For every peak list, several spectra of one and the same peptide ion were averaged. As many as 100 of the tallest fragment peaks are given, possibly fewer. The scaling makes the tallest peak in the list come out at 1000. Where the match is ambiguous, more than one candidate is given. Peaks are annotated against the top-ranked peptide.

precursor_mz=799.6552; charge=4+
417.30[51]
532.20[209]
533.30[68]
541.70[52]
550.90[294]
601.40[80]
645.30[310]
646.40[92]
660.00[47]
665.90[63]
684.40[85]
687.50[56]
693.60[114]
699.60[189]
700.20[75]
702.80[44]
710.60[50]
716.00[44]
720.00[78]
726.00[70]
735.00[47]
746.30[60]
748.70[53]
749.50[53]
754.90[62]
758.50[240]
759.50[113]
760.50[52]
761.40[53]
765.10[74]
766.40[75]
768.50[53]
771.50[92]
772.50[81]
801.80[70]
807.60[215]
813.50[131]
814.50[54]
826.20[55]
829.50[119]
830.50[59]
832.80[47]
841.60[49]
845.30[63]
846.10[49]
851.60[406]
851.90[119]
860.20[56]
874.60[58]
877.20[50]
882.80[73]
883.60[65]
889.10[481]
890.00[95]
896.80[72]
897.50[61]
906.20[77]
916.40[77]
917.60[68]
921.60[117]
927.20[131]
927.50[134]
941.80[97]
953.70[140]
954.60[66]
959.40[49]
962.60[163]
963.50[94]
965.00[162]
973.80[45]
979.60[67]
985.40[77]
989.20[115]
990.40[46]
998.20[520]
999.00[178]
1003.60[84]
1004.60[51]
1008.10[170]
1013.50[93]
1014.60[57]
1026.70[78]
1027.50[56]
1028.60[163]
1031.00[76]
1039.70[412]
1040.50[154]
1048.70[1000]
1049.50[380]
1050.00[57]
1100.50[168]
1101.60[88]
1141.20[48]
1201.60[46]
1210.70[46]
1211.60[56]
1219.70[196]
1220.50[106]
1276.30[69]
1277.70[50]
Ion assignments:
y4+: 532.20
y5+ +L: 645.30
y7+ +AI: 829.50
y8+ +S: 916.40
y9+ +S: 1003.60
y10+ +P: 1100.50
y10++: 550.90
y11+ +T: 1201.60
y11++: 601.40
b17++: 962.60
b18++ +A: 998.20
b19++ +T: 1048.70
b19+++: 699.60
b23++: 1219.70
b23+++: 813.50
b25+++ +IL: 889.10
b26+++ +D: 927.20
b27+++ +I: 965.00
b28+++ +E: 1008.10
b19-H2O++: 1039.70
y4+ isotope: 533.30
y5+ isotope: 646.40
y7+ isotope: 830.50
y9+ isotope: 1004.60
y10+ isotope: 1101.60
Matches:
1. ELLTQM(+15.99)GHLYGHVADELATPSSAILDIER (confident, 99%)
Calculated mass: 3194.5918 Da
Share of listed intensity explained: 45%
Protein: Aspartate-semialdehyde dehydrogenase (asd, P0A9Q9)
Location: 174-202
Species: Escherichia coli
Stretches of unproven order: E1-L17

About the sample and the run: Sample: Escherichia coli. Fragmentation type: CID. Fragment masses are of low resolution, good to about 0.5 m/z.